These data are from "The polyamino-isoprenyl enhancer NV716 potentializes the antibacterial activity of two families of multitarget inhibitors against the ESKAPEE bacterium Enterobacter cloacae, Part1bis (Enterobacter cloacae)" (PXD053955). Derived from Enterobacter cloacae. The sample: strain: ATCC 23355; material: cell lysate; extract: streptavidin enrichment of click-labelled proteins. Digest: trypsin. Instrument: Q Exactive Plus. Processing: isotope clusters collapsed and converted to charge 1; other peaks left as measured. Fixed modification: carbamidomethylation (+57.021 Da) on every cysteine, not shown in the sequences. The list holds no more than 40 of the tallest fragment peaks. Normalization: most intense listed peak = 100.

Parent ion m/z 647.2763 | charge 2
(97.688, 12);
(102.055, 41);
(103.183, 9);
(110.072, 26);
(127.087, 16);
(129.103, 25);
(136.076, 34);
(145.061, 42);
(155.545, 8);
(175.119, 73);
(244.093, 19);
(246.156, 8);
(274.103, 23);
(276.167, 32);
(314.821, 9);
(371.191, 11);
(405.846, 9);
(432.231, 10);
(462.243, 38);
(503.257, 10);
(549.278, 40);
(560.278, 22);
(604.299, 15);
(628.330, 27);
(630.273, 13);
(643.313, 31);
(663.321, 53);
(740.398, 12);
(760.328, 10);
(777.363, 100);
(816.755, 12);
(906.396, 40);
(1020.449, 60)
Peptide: SGENENNSWTR
How sure: firm
Elemental formula: C51H76N18O22
Intensity explained: 59%
Termini: one end was not made by the enzyme
Order not fixed by the main ion series: S1-G2, N4-E5
Ion assignments: y6 at 777.363, y1 at 175.119, y8 at 1020.449, y5 at 663.321, b2 at 145.061, imm E at 102.055, y4 at 549.278, y3 at 462.243, y2 at 276.167, b3 at 274.103, int(EN) at 244.093